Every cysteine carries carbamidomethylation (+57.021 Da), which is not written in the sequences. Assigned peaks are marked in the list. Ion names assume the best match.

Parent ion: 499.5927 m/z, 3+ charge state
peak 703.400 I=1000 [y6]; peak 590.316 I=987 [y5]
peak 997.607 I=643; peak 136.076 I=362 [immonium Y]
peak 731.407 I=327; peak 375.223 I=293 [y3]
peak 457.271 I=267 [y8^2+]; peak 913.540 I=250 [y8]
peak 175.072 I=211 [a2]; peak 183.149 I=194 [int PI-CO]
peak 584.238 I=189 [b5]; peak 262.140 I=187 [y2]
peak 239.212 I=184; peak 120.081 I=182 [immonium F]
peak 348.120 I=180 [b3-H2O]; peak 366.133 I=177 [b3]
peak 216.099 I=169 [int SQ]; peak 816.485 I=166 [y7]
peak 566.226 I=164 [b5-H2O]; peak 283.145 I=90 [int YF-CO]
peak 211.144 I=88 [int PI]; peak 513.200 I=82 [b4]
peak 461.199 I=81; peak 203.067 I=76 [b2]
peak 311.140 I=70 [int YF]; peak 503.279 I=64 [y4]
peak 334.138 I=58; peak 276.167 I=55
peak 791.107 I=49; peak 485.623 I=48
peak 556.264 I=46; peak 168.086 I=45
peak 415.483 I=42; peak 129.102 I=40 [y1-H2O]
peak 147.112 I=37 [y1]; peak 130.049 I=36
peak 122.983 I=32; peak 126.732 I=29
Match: DSYFAPILSQLDK
Confidence in the match: weak
Lower-ranked matches: DSYFAPIISQLDK (weak)
Leucine and isoleucine cannot be told apart here.
Precursor neutral mass: 1495.756 Da

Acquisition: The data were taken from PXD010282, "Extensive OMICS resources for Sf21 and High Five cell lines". Species in the dataset: Spodoptera frugiperda and Trichoplusia ni. The sample: strain: High Five; material: cells; extract: tryptic peptides, high pH reversed-phase prefractionated; method: MaxQuant Andromeda peak list, HCD FTMS. Protein digestion was performed with trypsin. Fragment peaks have been charge-reduced to 1+ wherever their charge could be determined.